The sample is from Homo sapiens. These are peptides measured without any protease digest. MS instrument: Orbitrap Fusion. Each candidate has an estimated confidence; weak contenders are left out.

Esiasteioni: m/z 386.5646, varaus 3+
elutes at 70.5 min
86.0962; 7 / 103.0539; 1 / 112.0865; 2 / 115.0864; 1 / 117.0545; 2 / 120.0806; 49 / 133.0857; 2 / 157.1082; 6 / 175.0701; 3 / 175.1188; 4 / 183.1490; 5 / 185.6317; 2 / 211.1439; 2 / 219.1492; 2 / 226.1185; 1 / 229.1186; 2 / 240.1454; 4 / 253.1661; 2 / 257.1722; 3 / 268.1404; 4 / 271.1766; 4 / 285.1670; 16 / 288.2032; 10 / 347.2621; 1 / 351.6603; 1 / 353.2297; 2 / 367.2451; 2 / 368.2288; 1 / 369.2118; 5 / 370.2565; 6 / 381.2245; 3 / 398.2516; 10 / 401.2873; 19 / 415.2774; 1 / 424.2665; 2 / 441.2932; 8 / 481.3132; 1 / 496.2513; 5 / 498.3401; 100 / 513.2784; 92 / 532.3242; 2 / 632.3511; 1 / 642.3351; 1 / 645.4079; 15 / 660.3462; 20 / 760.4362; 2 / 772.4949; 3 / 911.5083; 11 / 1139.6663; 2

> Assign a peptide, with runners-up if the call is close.
RQIDFPLRI
Estimated confidence: 99%
Also possible: none in contention

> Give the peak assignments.
y(4) 498.3401, b(4) 513.2784, immonium F 120.0806, b(5) 660.3462, y(3) 401.2873, b(2) 285.1670, y(5) 645.4079, b(3) 398.2516, y(2) 288.2032, immonium L/I 86.0962, a(3) 370.2565, b(4)-NH3 496.2513, internal-PL-CO 183.1490, y(2)-NH3 271.1766, b(2)-NH3 268.1404, b(3)-NH3 381.2245, a(2) 257.1722, y(6) 760.4362, immonium R-NH3 112.0865, internal-PLR 367.2451, internal-PL 211.1439, internal-ID 229.1186, b(5)-H2O 642.3351, y(4)-NH3 481.3132, a(5) 632.3511

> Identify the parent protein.
Insulin-like growth factor 2 mRNA-binding protein 2 (IGF2BP2, Q9Y6M1), residues 190 to 198.

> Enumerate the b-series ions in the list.
b2, b3, b4 and b5.